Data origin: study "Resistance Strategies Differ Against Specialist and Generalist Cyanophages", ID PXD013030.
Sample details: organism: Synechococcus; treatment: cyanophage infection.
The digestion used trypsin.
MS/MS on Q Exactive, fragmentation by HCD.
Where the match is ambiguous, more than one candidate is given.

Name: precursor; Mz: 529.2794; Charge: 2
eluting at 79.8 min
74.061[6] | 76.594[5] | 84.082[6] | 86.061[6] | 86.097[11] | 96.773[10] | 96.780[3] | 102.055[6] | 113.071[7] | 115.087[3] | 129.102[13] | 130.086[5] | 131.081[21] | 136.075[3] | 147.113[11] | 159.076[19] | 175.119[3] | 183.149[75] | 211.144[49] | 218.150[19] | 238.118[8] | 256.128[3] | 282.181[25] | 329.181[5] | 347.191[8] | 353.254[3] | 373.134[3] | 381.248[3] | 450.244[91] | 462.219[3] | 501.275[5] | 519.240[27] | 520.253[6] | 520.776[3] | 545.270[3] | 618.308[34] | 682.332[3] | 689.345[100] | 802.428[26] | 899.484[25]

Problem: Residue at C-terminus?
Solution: Lysine, i.e. K.

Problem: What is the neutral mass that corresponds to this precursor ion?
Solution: 1056.544 Da, from (m/z − 1.00728) × 2.

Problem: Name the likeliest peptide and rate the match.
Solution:
1) GTPLAVGDEAK: 99%

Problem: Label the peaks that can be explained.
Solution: 74.061 imm. T, 84.082 imm. K-NH3, 86.097 imm. L/I, 102.055 imm. E, 129.102 y1-H2O, 130.086 y1-NH3, 131.081 a2, 147.113 y1, 159.076 b2, 183.149 PL-CO internal, 211.144 PL internal, 218.150 y2, 238.118 b3-H2O, 256.128 b3, 282.181 PLA internal, 329.181 y3-H2O, 347.191 y3, 373.134 GDEA internal, 381.248 PLAV internal, 450.244 y9²⁺, 462.219 y4, 519.240 y5, 618.308 y6, 689.345 y7, 802.428 y8, 899.484 y9

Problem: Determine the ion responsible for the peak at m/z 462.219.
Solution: m/z 462.219 is y4: the last 4 residues (DEAK), charge 1+.

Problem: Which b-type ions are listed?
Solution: b2 and b3.

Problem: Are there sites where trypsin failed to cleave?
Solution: The peptide contains none.